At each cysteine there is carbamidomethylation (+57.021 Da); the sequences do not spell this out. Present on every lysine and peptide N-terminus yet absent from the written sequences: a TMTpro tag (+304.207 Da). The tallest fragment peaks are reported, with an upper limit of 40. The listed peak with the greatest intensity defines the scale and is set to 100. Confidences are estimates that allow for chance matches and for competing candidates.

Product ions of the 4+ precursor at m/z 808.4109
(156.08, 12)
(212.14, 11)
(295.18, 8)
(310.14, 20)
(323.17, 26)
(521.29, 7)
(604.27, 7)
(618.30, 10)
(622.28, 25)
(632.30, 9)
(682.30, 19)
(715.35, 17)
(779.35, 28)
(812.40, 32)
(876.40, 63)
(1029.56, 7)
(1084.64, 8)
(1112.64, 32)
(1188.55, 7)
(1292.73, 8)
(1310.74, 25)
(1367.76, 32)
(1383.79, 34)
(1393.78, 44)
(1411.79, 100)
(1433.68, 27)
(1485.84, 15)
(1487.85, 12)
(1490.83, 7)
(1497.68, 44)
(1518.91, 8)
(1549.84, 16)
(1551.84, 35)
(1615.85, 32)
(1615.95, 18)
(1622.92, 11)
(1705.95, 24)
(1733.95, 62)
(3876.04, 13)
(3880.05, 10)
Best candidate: RPTTPGPTPTTPPQPPDPSQPPPGPM(ox)QH
How sure: probable
PTMs: oxidation on M26 | Elemental formula: C136[13C]7H221N37[15N]2O44S | Calculated monoisotopic mass: 3229.6151 Da | Mass error: -0.2 ppm | Matched intensity: 74% | Bonds covered: 9 of 27 | Source protein: E3 ubiquitin-protein ligase PPP1R11 (Ppp1r11, Q6MFY6) | Residues: 100-127 | Stretches of unproven order: R1-T8, P9-T10, P12-Q14, P15-D17, P18-Q20, P23-Q27
Labelled peaks: y1 (156.08), internal-PPD (310.14), internal-PPQ (323.17), y6-CH4SO (618.30), internal-PPDPSQ (622.28), internal-PPQPPD (632.30), y6 (682.30), y7-CH4SO (715.35), y7 (779.35), y8-CH4SO (812.40), y8 (876.40), a8 (1084.64), b8 (1112.64), y11 (1188.55), b10-H2O (1292.73), b10 (1310.74), a11 (1383.79), b11-H2O (1393.78), b11 (1411.79), y14-CH4SO (1433.68), b12-H2O (1490.83), y14 (1497.68), a14 (1705.95), b14 (1733.95)

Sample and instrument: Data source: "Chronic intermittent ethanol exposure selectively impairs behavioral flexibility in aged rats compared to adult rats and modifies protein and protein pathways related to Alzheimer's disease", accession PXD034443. Organism of origin: Rattus norvegicus. Experimental condition: material: hippocampus; time: aged (70 weeks old at start); tmt mix: ethanol gavage and water gavage rats; fraction: 18. Proteolysis: trypsin. Spectra from Q Exactive HF.